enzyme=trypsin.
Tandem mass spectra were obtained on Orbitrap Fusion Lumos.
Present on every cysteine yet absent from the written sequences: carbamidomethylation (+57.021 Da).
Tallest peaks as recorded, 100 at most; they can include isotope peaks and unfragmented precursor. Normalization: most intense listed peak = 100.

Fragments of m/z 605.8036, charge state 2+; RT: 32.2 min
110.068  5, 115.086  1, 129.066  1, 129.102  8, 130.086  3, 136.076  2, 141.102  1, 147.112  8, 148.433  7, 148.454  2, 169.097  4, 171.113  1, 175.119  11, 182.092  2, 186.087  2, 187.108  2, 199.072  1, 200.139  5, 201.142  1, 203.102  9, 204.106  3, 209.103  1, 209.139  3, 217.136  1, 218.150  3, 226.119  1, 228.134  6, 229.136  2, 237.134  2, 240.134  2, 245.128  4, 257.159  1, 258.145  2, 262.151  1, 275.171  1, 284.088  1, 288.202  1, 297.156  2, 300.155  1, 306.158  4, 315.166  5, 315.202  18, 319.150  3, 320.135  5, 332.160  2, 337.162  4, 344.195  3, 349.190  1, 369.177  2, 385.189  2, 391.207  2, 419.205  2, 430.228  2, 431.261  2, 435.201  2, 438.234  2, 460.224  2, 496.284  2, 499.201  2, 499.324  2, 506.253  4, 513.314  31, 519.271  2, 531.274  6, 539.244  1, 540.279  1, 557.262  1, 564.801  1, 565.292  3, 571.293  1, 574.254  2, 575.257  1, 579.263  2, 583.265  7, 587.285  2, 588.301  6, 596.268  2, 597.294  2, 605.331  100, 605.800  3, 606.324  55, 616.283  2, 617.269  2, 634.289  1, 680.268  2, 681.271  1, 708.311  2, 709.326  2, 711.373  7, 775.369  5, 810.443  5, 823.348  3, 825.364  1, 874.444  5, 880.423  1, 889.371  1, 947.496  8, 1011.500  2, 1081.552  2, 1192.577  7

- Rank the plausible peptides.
  QAHVM[Oxidation]DPQLR - near certain

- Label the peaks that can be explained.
  - 513.31: y4+
- 175.12: y1+
- 711.37: y6-CH4SO+
- 583.27: b5+
- 775.37: y6+
- 810.44: y7-CH4SO+
- 874.44: y7+
- 320.14: b3-NH3+
- 506.25: y8++
- 337.16: b3+
- 306.16: y5-NH3++
- 605.80: precursor++
- 319.15: b3-H2O+
- 496.28: y4-NH3+
- 419.21: b4-NH3+
- 597.29: precursor-NH3++
- 1011.50: y8+
- 182.09: b2-H2O+
- 634.29: b6-CH4SO+
- 288.20: y2+